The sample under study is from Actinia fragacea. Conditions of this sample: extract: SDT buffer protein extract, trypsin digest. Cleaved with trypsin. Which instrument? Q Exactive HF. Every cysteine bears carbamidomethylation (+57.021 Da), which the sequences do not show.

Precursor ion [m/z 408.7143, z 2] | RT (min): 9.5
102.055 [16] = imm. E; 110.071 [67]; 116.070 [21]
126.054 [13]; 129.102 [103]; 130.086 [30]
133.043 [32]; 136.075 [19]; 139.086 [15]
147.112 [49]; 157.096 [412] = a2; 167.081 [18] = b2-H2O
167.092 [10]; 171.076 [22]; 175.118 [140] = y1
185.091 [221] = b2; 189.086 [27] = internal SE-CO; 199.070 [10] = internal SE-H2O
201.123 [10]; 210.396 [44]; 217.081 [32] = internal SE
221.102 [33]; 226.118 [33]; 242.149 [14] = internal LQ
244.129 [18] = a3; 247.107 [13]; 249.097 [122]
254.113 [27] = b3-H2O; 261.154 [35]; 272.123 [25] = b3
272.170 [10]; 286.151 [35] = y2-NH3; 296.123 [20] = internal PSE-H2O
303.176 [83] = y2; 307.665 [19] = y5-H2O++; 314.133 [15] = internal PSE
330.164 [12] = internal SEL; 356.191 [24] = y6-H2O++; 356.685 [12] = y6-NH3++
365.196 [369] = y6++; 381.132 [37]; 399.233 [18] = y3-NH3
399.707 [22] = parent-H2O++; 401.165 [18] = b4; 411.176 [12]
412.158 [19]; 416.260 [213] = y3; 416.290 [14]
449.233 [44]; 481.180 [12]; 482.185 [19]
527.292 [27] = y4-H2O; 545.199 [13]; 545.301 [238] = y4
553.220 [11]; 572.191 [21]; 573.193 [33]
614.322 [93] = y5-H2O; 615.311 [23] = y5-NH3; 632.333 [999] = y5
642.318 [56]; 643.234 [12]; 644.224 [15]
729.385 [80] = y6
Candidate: SPSELQR (confidence 99%)
Mods: none | Formula: C33H57N11O13 | Monoisotopic mass: 815.4137 Da | Precursor error: +0.4 ppm | Cleavages seen: 6 of 6 | From protein: Lethal(2) giant larvae protein homolog 1-like isoform X1 (LOC116296285, A0A6P8I5D4) | Order taken from the database: none